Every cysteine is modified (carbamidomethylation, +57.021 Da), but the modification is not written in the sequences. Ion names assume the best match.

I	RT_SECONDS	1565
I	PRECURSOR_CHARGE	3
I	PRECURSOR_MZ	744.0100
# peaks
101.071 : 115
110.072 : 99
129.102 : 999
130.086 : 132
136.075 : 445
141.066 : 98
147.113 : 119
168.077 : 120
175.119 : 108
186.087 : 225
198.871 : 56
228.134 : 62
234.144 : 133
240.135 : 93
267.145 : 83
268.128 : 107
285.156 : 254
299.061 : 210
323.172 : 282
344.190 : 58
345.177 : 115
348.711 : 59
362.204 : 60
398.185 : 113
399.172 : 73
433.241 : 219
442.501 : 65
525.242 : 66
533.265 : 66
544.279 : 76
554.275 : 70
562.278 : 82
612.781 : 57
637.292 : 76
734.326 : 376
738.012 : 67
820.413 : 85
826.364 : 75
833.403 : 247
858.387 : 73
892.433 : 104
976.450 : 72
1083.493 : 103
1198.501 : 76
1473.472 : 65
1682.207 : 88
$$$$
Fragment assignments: 147.11 = y1 | 234.14 = y2 | 362.20 = y3 | 433.24 = y4 | 562.28 = y5 | 734.33 = y7 | 833.40 = y8 | 1083.49 = y10 | 1198.50 = y11 | 858.39 = y16²⁺ | 186.09 = b2 | 285.16 = b3 | 129.10 = y1-H2O | 130.09 = y1-NH3 | 344.19 = y3-H2O | 345.18 = y3-NH3 | 544.28 = y5-H2O | 168.08 = b2-H2O | 267.15 = b3-H2O | 268.13 = b3-NH3 | 398.19 = b4-H2O | 399.17 = b4-NH3 | 554.28 = b6-H2O | 826.36 = b16-NH3²⁺ | 101.07 = a1 | 738.01 = parent-H2O³⁺ | 136.08 = immonium Y
Proposed peptide: QGVMVGM(+15.99)GQKDSYVGDEAQSK, probability 0.99
Chemical formula: C91H148N26O35S2; Explained intensity: 72%; Bond coverage: 12 of 20; Neutral mass: 2229.008 Da

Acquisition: The sample analysed here came from Homo sapiens. Peptide fragmentation: HCD.